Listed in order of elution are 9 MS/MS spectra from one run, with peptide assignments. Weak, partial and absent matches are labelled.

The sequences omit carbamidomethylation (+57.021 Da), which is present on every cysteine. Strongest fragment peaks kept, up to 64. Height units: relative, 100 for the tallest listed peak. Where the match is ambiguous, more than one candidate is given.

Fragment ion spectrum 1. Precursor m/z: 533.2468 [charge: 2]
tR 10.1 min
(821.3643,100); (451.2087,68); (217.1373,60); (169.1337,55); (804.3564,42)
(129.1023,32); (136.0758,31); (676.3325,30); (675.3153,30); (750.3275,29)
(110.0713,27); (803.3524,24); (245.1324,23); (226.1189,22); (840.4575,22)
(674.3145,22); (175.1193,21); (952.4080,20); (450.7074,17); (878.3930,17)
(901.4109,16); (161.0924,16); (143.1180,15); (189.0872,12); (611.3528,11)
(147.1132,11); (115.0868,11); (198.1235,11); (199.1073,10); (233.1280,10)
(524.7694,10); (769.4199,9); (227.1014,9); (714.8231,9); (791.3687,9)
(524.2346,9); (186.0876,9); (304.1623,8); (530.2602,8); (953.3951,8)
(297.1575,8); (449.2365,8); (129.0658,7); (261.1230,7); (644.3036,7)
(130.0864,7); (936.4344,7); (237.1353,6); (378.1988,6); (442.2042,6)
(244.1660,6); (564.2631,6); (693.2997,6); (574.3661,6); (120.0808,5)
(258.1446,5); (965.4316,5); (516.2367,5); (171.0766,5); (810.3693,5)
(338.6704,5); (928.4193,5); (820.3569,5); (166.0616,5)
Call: LMAGEDASGSK
Estimated probability: 99%
Mods: none; Taxon: Mus musculus
Annotation:
(821.3643,100) y9; (451.2087,68) unknown; (217.1373,60) a2; (169.1337,55) unknown; (804.3564,42) unknown
(129.1023,32) y1-H2O; (136.0758,31) unknown; (676.3325,30) unknown; (675.3153,30) unknown; (750.3275,29) y8
(110.0713,27) unknown; (803.3524,24) y9-H2O; (245.1324,23) b2; (226.1189,22) unknown; (840.4575,22) unknown
(674.3145,22) unknown; (175.1193,21) unknown; (952.4080,20) y10; (450.7074,17) unknown; (878.3930,17) unknown
(901.4109,16) unknown; (161.0924,16) unknown; (143.1180,15) unknown; (189.0872,12) unknown; (611.3528,11) unknown
(147.1132,11) y1; (115.0868,11) unknown; (198.1235,11) unknown; (199.1073,10) unknown; (233.1280,10) unknown
(524.7694,10) unknown; (769.4199,9) unknown; (227.1014,9) unknown; (714.8231,9) unknown; (791.3687,9) unknown
(524.2346,9) unknown; (186.0876,9) unknown; (304.1623,8) unknown; (530.2602,8) unknown; (953.3951,8) unknown
(297.1575,8) unknown; (449.2365,8) y5; (129.0658,7) unknown; (261.1230,7) unknown; (644.3036,7) unknown
(130.0864,7) y1-NH3; (936.4344,7) unknown; (237.1353,6) unknown; (378.1988,6) y4; (442.2042,6) unknown
(244.1660,6) unknown; (564.2631,6) y6; (693.2997,6) y7; (574.3661,6) unknown; (120.0808,5) unknown
(258.1446,5) unknown; (965.4316,5) unknown; (516.2367,5) unknown; (171.0766,5) unknown; (810.3693,5) unknown
(338.6704,5) unknown; (928.4193,5) unknown; (820.3569,5) unknown; (166.0616,5) unknown

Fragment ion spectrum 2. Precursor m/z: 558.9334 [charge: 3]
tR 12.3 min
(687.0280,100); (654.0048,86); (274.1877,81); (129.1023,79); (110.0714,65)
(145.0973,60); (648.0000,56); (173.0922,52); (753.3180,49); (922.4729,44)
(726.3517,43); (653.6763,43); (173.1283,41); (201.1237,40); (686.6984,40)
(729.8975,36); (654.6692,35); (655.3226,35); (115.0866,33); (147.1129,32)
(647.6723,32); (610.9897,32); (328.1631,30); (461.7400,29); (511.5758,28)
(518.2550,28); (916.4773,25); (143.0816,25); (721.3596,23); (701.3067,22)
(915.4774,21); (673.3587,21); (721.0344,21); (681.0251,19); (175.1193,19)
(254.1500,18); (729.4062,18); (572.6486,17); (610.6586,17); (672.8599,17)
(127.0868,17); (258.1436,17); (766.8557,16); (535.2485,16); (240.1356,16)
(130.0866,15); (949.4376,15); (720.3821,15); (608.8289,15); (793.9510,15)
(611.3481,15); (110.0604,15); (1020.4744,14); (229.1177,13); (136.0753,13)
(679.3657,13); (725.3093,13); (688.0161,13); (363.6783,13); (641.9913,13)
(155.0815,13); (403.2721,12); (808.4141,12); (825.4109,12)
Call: AASDDHGVPVAHEDVR
Estimated probability: 99%
Mods: none; Taxon: Mus musculus
Annotation:
(687.0280,100) unknown; (654.0048,86) unknown; (274.1877,81) y2; (129.1023,79) unknown; (110.0714,65) imm. H
(145.0973,60) unknown; (648.0000,56) unknown; (173.0922,52) unknown; (753.3180,49) b8; (922.4729,44) y8
(726.3517,43) y6; (653.6763,43) unknown; (173.1283,41) unknown; (201.1237,40) unknown; (686.6984,40) unknown
(729.8975,36) unknown; (654.6692,35) unknown; (655.3226,35) y5; (115.0866,33) a2; (147.1129,32) unknown
(647.6723,32) unknown; (610.9897,32) unknown; (328.1631,30) y5++; (461.7400,29) y8++; (511.5758,28) y14+++
(518.2550,28) y4; (916.4773,25) unknown; (143.0816,25) b2; (721.3596,23) unknown; (701.3067,22) b14++
(915.4774,21) unknown; (673.3587,21) unknown; (721.0344,21) unknown; (681.0251,19) unknown; (175.1193,19) y1
(254.1500,18) int. GVP; (729.4062,18) unknown; (572.6486,17) unknown; (610.6586,17) unknown; (672.8599,17) unknown
(127.0868,17) unknown; (258.1436,17) unknown; (766.8557,16) y14++; (535.2485,16) unknown; (240.1356,16) unknown
(130.0866,15) unknown; (949.4376,15) b10; (720.3821,15) unknown; (608.8289,15) unknown; (793.9510,15) unknown
(611.3481,15) unknown; (110.0604,15) unknown; (1020.4744,14) b11; (229.1177,13) unknown; (136.0753,13) unknown
(679.3657,13) unknown; (725.3093,13) unknown; (688.0161,13) unknown; (363.6783,13) y6++; (641.9913,13) unknown
(155.0815,13) unknown; (403.2721,12) unknown; (808.4141,12) unknown; (825.4109,12) y7

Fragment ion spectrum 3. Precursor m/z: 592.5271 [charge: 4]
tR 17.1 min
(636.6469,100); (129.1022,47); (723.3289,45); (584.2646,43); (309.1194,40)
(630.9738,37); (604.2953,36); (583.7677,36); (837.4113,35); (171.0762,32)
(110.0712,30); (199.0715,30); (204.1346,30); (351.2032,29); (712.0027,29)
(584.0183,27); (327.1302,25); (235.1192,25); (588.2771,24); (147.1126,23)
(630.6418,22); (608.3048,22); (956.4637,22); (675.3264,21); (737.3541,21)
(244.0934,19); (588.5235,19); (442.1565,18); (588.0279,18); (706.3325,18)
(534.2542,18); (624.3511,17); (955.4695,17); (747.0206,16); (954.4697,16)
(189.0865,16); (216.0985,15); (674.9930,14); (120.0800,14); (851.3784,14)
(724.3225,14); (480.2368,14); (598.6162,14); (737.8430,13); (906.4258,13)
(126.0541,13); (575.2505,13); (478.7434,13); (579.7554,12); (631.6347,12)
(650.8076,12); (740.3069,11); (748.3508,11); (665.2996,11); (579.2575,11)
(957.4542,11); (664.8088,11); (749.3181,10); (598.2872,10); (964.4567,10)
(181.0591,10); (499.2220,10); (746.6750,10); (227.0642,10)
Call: ESQDPHSIHDKELQDQEFGK
Estimated probability: 99%
Mods: none; Taxon: Mus musculus
Annotation:
(636.6469,100) y16+++; (129.1022,47) y1-H2O; (723.3289,45) y6; (584.2646,43) unknown; (309.1194,40) unknown
(630.9738,37) unknown; (604.2953,36) y15+++; (583.7677,36) unknown; (837.4113,35) y14++; (171.0762,32) unknown
(110.0712,30) imm. H; (199.0715,30) b2-H2O; (204.1346,30) y2; (351.2032,29) y3; (712.0027,29) unknown
(584.0183,27) unknown; (327.1302,25) b3-H2O; (235.1192,25) int. PH; (588.2771,24) precursor-NH3++++; (147.1126,23) y1
(630.6418,22) unknown; (608.3048,22) y5; (956.4637,22) unknown; (675.3264,21) y17+++ isotope; (737.3541,21) y12++
(244.0934,19) int. QD; (588.5235,19) precursor-NH3++++ isotope; (442.1565,18) b4-H2O; (588.0279,18) precursor-H2O++++; (706.3325,18) unknown
(534.2542,18) unknown; (624.3511,17) unknown; (955.4695,17) unknown; (747.0206,16) unknown; (954.4697,16) y16++
(189.0865,16) a2; (216.0985,15) int. SQ; (674.9930,14) y17+++; (120.0800,14) imm. F; (851.3784,14) y7
(724.3225,14) unknown; (480.2368,14) unknown; (598.6162,14) unknown; (737.8430,13) unknown; (906.4258,13) unknown
(126.0541,13) unknown; (575.2505,13) unknown; (478.7434,13) unknown; (579.7554,12) unknown; (631.6347,12) unknown
(650.8076,12) unknown; (740.3069,11) unknown; (748.3508,11) unknown; (665.2996,11) unknown; (579.2575,11) unknown
(957.4542,11) unknown; (664.8088,11) unknown; (749.3181,10) unknown; (598.2872,10) unknown; (964.4567,10) unknown
(181.0591,10) unknown; (499.2220,10) unknown; (746.6750,10) unknown; (227.0642,10) unknown

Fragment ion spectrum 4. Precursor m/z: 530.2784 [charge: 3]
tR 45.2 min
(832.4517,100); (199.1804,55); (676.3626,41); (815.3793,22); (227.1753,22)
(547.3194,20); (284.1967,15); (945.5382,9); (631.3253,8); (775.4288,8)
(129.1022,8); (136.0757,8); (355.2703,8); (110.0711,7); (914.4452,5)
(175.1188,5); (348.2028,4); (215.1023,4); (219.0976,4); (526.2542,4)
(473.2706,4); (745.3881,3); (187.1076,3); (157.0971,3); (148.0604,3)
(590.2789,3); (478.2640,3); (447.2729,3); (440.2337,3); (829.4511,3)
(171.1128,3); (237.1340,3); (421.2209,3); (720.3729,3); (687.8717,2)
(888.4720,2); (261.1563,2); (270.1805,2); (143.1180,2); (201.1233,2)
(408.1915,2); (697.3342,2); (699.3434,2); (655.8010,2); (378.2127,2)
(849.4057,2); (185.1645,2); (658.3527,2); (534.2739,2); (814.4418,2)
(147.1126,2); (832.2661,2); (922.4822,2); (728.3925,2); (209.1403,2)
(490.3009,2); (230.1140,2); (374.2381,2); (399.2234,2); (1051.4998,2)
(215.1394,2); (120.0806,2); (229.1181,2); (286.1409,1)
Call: VDIPLHVPYDHQR
Estimated probability: 99%
Mods: none; Taxon: Mus musculus
Annotation:
(832.4517,100) unknown; (199.1804,55) unknown; (676.3626,41) unknown; (815.3793,22) y6; (227.1753,22) unknown
(547.3194,20) unknown; (284.1967,15) unknown; (945.5382,9) unknown; (631.3253,8) y10++; (775.4288,8) unknown
(129.1022,8) unknown; (136.0757,8) imm. Y; (355.2703,8) unknown; (110.0711,7) imm. H; (914.4452,5) y7
(175.1188,5) y1; (348.2028,4) unknown; (215.1023,4) b2; (219.0976,4) unknown; (526.2542,4) y8++
(473.2706,4) unknown; (745.3881,3) y12++; (187.1076,3) a2; (157.0971,3) unknown; (148.0604,3) unknown
(590.2789,3) unknown; (478.2640,3) unknown; (447.2729,3) unknown; (440.2337,3) y3; (829.4511,3) unknown
(171.1128,3) unknown; (237.1340,3) unknown; (421.2209,3) y10+++; (720.3729,3) unknown; (687.8717,2) y11++
(888.4720,2) unknown; (261.1563,2) unknown; (270.1805,2) unknown; (143.1180,2) unknown; (201.1233,2) unknown
(408.1915,2) y6++; (697.3342,2) unknown; (699.3434,2) b12-NH3++; (655.8010,2) unknown; (378.2127,2) unknown
(849.4057,2) unknown; (185.1645,2) unknown; (658.3527,2) unknown; (534.2739,2) unknown; (814.4418,2) unknown
(147.1126,2) unknown; (832.2661,2) unknown; (922.4822,2) unknown; (728.3925,2) unknown; (209.1403,2) unknown
(490.3009,2) unknown; (230.1140,2) unknown; (374.2381,2) unknown; (399.2234,2) unknown; (1051.4998,2) y8
(215.1394,2) unknown; (120.0806,2) unknown; (229.1181,2) unknown; (286.1409,1) unknown
Another precursor seems to contribute: LLGVEGTTLR [z=2] - b2 227.18, b3 284.20, y4 490.30, y5 547.32, y6 676.36, y7 775.43, y8 832.45, y9 945.54

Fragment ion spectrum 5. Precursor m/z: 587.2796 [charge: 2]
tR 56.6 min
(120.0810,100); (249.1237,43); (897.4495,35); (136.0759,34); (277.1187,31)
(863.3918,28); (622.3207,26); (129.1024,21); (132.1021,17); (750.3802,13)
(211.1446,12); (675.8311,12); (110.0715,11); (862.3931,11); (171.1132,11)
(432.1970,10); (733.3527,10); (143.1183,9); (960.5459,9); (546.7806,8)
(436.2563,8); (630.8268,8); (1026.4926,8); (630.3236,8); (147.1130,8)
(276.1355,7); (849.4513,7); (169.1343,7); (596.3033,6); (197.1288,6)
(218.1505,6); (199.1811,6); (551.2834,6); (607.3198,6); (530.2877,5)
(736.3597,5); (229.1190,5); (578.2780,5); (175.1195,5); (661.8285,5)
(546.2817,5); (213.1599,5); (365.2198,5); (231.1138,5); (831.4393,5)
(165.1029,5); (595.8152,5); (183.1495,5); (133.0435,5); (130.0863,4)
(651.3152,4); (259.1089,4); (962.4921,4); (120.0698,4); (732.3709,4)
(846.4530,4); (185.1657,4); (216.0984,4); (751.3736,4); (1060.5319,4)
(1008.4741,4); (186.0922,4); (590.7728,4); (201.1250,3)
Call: FEFQADAFAK
Estimated probability: 90%
Mods: none; Taxon: Mus musculus
Annotation:
(120.0810,100) imm. F; (249.1237,43) a2; (897.4495,35) y8; (136.0759,34) unknown; (277.1187,31) b2
(863.3918,28) unknown; (622.3207,26) y6; (129.1024,21) y1-H2O; (132.1021,17) unknown; (750.3802,13) y7
(211.1446,12) unknown; (675.8311,12) unknown; (110.0715,11) unknown; (862.3931,11) unknown; (171.1132,11) unknown
(432.1970,10) unknown; (733.3527,10) y7-NH3; (143.1183,9) unknown; (960.5459,9) unknown; (546.7806,8) unknown
(436.2563,8) y4; (630.8268,8) unknown; (1026.4926,8) y9; (630.3236,8) unknown; (147.1130,8) y1
(276.1355,7) int. FQ; (849.4513,7) unknown; (169.1343,7) unknown; (596.3033,6) unknown; (197.1288,6) unknown
(218.1505,6) y2; (199.1811,6) unknown; (551.2834,6) y5; (607.3198,6) unknown; (530.2877,5) unknown
(736.3597,5) unknown; (229.1190,5) unknown; (578.2780,5) precursor-H2O++; (175.1195,5) unknown; (661.8285,5) unknown
(546.2817,5) unknown; (213.1599,5) unknown; (365.2198,5) y3; (231.1138,5) unknown; (831.4393,5) unknown
(165.1029,5) unknown; (595.8152,5) unknown; (183.1495,5) unknown; (133.0435,5) unknown; (130.0863,4) y1-NH3
(651.3152,4) unknown; (259.1089,4) b2-H2O; (962.4921,4) unknown; (120.0698,4) unknown; (732.3709,4) y7-H2O
(846.4530,4) unknown; (185.1657,4) unknown; (216.0984,4) unknown; (751.3736,4) unknown; (1060.5319,4) unknown
(1008.4741,4) y9-H2O; (186.0922,4) unknown; (590.7728,4) unknown; (201.1250,3) y2-NH3

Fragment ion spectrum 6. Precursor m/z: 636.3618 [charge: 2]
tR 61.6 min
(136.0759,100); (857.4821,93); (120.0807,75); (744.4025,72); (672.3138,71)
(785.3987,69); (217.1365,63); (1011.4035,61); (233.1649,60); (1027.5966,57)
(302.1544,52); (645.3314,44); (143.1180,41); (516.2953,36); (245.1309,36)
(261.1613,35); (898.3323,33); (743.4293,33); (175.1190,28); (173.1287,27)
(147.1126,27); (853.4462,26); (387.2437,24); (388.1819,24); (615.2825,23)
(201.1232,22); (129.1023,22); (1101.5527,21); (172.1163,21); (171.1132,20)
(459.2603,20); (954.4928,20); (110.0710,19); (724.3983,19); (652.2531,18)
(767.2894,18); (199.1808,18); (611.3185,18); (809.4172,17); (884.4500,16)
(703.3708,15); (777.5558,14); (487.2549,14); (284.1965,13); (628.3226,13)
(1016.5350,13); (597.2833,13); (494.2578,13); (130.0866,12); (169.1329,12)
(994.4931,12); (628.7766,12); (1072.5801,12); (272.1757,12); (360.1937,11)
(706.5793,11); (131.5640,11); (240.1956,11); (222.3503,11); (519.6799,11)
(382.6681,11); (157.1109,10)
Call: MLGILVENQVR
Estimated probability: 99%
Mods: none; Taxon: Mus musculus
Annotation:
(136.0759,100) unknown; (857.4821,93) y7; (120.0807,75) unknown; (744.4025,72) y6; (672.3138,71) unknown
(785.3987,69) unknown; (217.1365,63) a2; (1011.4035,61) unknown; (233.1649,60) unknown; (1027.5966,57) y9
(302.1544,52) b3; (645.3314,44) y5; (143.1180,41) unknown; (516.2953,36) y4; (245.1309,36) b2
(261.1613,35) unknown; (898.3323,33) unknown; (743.4293,33) unknown; (175.1190,28) y1; (173.1287,27) unknown
(147.1126,27) unknown; (853.4462,26) b8-NH3; (387.2437,24) unknown; (388.1819,24) unknown; (615.2825,23) unknown
(201.1232,22) unknown; (129.1023,22) unknown; (1101.5527,21) unknown; (172.1163,21) unknown; (171.1132,20) unknown
(459.2603,20) unknown; (954.4928,20) unknown; (110.0710,19) unknown; (724.3983,19) unknown; (652.2531,18) unknown
(767.2894,18) unknown; (199.1808,18) unknown; (611.3185,18) unknown; (809.4172,17) unknown; (884.4500,16) unknown
(703.3708,15) unknown; (777.5558,14) unknown; (487.2549,14) unknown; (284.1965,13) int. LGI; (628.3226,13) unknown
(1016.5350,13) unknown; (597.2833,13) unknown; (494.2578,13) unknown; (130.0866,12) unknown; (169.1329,12) unknown
(994.4931,12) unknown; (628.7766,12) unknown; (1072.5801,12) unknown; (272.1757,12) unknown; (360.1937,11) unknown
(706.5793,11) unknown; (131.5640,11) unknown; (240.1956,11) unknown; (222.3503,11) unknown; (519.6799,11) unknown
(382.6681,11) unknown; (157.1109,10) unknown

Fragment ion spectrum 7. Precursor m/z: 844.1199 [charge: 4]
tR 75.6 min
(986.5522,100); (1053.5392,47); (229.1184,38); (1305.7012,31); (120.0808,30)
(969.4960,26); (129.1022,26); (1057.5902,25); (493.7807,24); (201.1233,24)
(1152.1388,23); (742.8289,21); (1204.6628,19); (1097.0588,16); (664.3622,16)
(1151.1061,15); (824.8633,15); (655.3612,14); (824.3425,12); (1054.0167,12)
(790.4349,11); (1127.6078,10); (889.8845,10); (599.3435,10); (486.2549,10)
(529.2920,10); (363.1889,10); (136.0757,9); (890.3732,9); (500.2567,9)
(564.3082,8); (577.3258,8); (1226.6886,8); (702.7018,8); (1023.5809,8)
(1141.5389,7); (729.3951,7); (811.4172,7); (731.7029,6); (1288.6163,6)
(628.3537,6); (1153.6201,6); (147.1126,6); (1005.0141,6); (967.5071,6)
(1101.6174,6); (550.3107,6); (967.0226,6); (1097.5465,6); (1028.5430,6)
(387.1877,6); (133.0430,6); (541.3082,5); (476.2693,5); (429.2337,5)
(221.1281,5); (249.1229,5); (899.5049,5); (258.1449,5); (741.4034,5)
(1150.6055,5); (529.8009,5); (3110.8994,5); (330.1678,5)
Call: KSDGVHTIETEDGDYMFCFDNTFSTISEK
Estimated probability: 90%
Mods: only the fixed ones; Taxon: Mus musculus
Annotation:
(986.5522,100) unknown; (1053.5392,47) unknown; (229.1184,38) unknown; (1305.7012,31) unknown; (120.0808,30) imm. F
(969.4960,26) unknown; (129.1022,26) y1-H2O; (1057.5902,25) unknown; (493.7807,24) unknown; (201.1233,24) unknown
(1152.1388,23) unknown; (742.8289,21) b14++; (1204.6628,19) unknown; (1097.0588,16) unknown; (664.3622,16) y6
(1151.1061,15) unknown; (824.8633,15) unknown; (655.3612,14) unknown; (824.3425,12) unknown; (1054.0167,12) unknown
(790.4349,11) unknown; (1127.6078,10) unknown; (889.8845,10) b16++; (599.3435,10) unknown; (486.2549,10) unknown
(529.2920,10) unknown; (363.1889,10) y3; (136.0757,9) imm. Y; (890.3732,9) unknown; (500.2567,9) unknown
(564.3082,8) unknown; (577.3258,8) y5; (1226.6886,8) unknown; (702.7018,8) unknown; (1023.5809,8) unknown
(1141.5389,7) y10; (729.3951,7) unknown; (811.4172,7) y7; (731.7029,6) unknown; (1288.6163,6) y11
(628.3537,6) unknown; (1153.6201,6) unknown; (147.1126,6) y1; (1005.0141,6) unknown; (967.5071,6) unknown
(1101.6174,6) unknown; (550.3107,6) unknown; (967.0226,6) unknown; (1097.5465,6) unknown; (1028.5430,6) unknown
(387.1877,6) unknown; (133.0430,6) imm. C(cam); (541.3082,5) unknown; (476.2693,5) y4; (429.2337,5) unknown
(221.1281,5) unknown; (249.1229,5) unknown; (899.5049,5) unknown; (258.1449,5) y2-H2O; (741.4034,5) unknown
(1150.6055,5) unknown; (529.8009,5) unknown; (3110.8994,5) unknown; (330.1678,5) unknown
Another precursor seems to contribute: VETGVLKPGM[+15.9949]VVTFAPVNVTTEVK [z=3] - b2 229.12, b3 330.17, b4 387.19, b5 486.25, b6 599.34, y7 790.43, y9 986.55, b10 1028.54, y10 1057.59, y11 1204.66, b12 1226.69, y12 1305.70

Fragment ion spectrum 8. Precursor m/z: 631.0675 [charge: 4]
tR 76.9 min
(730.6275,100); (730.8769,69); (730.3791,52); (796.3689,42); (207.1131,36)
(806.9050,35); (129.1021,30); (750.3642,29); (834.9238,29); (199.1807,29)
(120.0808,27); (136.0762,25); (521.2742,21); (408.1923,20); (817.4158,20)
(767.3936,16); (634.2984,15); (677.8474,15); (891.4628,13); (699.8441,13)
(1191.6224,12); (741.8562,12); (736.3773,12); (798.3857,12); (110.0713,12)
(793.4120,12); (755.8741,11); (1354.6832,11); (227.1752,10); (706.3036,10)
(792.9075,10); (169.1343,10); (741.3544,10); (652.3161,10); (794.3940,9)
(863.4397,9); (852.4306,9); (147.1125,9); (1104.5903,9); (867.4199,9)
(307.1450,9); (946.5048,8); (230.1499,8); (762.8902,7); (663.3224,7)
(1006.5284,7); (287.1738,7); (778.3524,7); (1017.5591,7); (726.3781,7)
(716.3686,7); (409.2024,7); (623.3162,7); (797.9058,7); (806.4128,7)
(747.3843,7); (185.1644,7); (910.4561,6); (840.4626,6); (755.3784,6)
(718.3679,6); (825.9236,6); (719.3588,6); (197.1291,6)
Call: TKTEDMISQLHTNLLGSMLTCK
Estimated probability: 90%
Mods: only the fixed ones; Taxon: Mus musculus
Annotation:
(730.6275,100) unknown; (730.8769,69) unknown; (730.3791,52) unknown; (796.3689,42) y7; (207.1131,36) unknown
(806.9050,35) b14++; (129.1021,30) y1-H2O; (750.3642,29) b13++; (834.9238,29) unknown; (199.1807,29) unknown
(120.0808,27) unknown; (136.0762,25) unknown; (521.2742,21) y4; (408.1923,20) y3; (817.4158,20) unknown
(767.3936,16) unknown; (634.2984,15) y5-H2O; (677.8474,15) unknown; (891.4628,13) unknown; (699.8441,13) unknown
(1191.6224,12) unknown; (741.8562,12) b13-NH3++; (736.3773,12) unknown; (798.3857,12) b14-NH3++; (110.0713,12) imm. H
(793.4120,12) unknown; (755.8741,11) unknown; (1354.6832,11) unknown; (227.1752,10) unknown; (706.3036,10) b6
(792.9075,10) unknown; (169.1343,10) unknown; (741.3544,10) b13-H2O++; (652.3161,10) y5; (794.3940,9) unknown
(863.4397,9) b15++; (852.4306,9) unknown; (147.1125,9) y1; (1104.5903,9) unknown; (867.4199,9) unknown
(307.1450,9) y2; (946.5048,8) unknown; (230.1499,8) b2; (762.8902,7) unknown; (663.3224,7) unknown
(1006.5284,7) unknown; (287.1738,7) unknown; (778.3524,7) y7-H2O; (1017.5591,7) unknown; (726.3781,7) unknown
(716.3686,7) unknown; (409.2024,7) unknown; (623.3162,7) unknown; (797.9058,7) b14-H2O++; (806.4128,7) unknown
(747.3843,7) unknown; (185.1644,7) unknown; (910.4561,6) unknown; (840.4626,6) unknown; (755.3784,6) unknown
(718.3679,6) unknown; (825.9236,6) unknown; (719.3588,6) unknown; (197.1291,6) unknown

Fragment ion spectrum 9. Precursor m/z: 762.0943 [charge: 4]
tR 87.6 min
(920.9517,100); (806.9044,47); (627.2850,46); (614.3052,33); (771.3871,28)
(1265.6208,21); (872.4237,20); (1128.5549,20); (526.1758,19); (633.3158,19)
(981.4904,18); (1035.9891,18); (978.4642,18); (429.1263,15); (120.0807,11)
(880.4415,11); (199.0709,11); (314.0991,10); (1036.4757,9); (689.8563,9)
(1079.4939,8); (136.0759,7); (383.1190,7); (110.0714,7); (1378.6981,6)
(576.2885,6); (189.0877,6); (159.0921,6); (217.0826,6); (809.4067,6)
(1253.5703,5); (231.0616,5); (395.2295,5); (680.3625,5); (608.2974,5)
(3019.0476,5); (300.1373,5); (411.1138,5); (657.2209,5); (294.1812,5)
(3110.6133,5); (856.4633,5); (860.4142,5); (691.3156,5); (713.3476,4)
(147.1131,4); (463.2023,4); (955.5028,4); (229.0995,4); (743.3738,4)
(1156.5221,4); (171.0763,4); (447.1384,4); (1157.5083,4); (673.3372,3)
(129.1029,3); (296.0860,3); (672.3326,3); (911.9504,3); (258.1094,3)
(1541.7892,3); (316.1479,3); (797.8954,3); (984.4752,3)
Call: SDLWSCGITAIEMAEGAPPLCDMHPMR
Estimated probability: 60%
Annotation:
(920.9517,100) unknown; (806.9044,47) unknown; (627.2850,46) y10++; (614.3052,33) unknown; (771.3871,28) unknown
(1265.6208,21) unknown; (872.4237,20) unknown; (1128.5549,20) unknown; (526.1758,19) unknown; (633.3158,19) unknown
(981.4904,18) unknown; (1035.9891,18) unknown; (978.4642,18) unknown; (429.1263,15) unknown; (120.0807,11) unknown
(880.4415,11) unknown; (199.0709,11) unknown; (314.0991,10) unknown; (1036.4757,9) unknown; (689.8563,9) unknown
(1079.4939,8) unknown; (136.0759,7) unknown; (383.1190,7) unknown; (110.0714,7) imm. H; (1378.6981,6) unknown
(576.2885,6) unknown; (189.0877,6) unknown; (159.0921,6) imm. W; (217.0826,6) unknown; (809.4067,6) unknown
(1253.5703,5) y10; (231.0616,5) unknown; (395.2295,5) unknown; (680.3625,5) unknown; (608.2974,5) unknown
(3019.0476,5) unknown; (300.1373,5) unknown; (411.1138,5) unknown; (657.2209,5) unknown; (294.1812,5) unknown
(3110.6133,5) unknown; (856.4633,5) unknown; (860.4142,5) unknown; (691.3156,5) y12++; (713.3476,4) unknown
(147.1131,4) unknown; (463.2023,4) unknown; (955.5028,4) unknown; (229.0995,4) unknown; (743.3738,4) unknown
(1156.5221,4) y9; (171.0763,4) unknown; (447.1384,4) unknown; (1157.5083,4) unknown; (673.3372,3) unknown
(129.1029,3) unknown; (296.0860,3) unknown; (672.3326,3) unknown; (911.9504,3) unknown; (258.1094,3) unknown
(1541.7892,3) unknown; (316.1479,3) b3; (797.8954,3) unknown; (984.4752,3) unknown
Another precursor seems to contribute: ESDDPMAYIHFTAEGEVTFK [z=3] - y1 147.11, b2 217.08, y2 294.18, y3 395.23, b4 447.14, y6 680.36, y7 809.41, y8 880.44, y9 981.49, y10 1128.55, y11 1265.62, y12 1378.70

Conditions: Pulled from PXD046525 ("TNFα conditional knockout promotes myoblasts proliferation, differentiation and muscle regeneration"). The sample material stems from Mus musculus. The sample: material: primary myoblasts; genotype: floxed control (Tnf flox); time: 2 days differentiation; extract: cytoplasmic protein fraction. For digestion, trypsin was used. The peptide ions were fragmented by HCD; the mass spectrometer was Orbitrap Exploris 480.